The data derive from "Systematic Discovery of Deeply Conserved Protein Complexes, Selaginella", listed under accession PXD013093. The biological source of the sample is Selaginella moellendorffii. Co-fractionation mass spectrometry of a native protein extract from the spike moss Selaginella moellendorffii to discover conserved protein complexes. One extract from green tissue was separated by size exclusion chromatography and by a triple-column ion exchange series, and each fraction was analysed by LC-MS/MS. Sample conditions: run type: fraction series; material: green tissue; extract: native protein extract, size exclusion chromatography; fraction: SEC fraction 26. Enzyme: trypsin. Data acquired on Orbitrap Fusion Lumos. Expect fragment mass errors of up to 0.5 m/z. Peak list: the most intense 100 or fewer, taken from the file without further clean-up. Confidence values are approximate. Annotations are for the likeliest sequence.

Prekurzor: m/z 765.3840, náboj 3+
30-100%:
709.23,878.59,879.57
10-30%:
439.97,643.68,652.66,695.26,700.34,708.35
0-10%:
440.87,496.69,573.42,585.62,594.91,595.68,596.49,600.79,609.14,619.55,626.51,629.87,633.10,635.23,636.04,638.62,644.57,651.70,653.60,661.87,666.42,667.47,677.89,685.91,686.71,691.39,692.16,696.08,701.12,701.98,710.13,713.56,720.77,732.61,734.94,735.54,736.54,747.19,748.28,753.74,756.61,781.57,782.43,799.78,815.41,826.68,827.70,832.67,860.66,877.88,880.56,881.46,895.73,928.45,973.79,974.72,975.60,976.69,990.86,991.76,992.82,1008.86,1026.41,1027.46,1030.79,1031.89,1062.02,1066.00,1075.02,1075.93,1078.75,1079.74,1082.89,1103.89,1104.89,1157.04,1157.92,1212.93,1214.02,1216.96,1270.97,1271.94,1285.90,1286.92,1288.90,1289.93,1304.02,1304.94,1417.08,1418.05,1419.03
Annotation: 439.97 is y7++, 609.14 is b10++, 643.68 is b11-H2O++, 652.66 is b11++ or y11-H2O++, 666.42 is y5, 667.47 is y5 isotope, 700.34 is b12-H2O++, 709.23 is b12++, 713.56 is b6, 781.57 is y6, 782.43 is y6 isotope, 826.68 is b7, 827.70 is b7 isotope, 878.59 is y7, 879.57 is y7 isotope, 973.79 is b8, 991.76 is y8, 992.82 is y8 isotope, 1078.75 is y9, 1079.74 is y9 isotope, 1216.96 is b10, 1304.02 is b11, 1304.94 is b11 isotope, 1417.08 is b12, 1418.05 is b12 isotope
Candidate: LKENLDIFGWSIPDEDFQK
Assignment confidence: 0.99
Formula: C106H156N24O33
Calculated monoisotopic mass: 2293.1267 Da
Matched intensity: 62%
Neutral mass: 2293.130 Da
Residues whose order the peaks leave open: L1-D6, G9-W10, E15-K19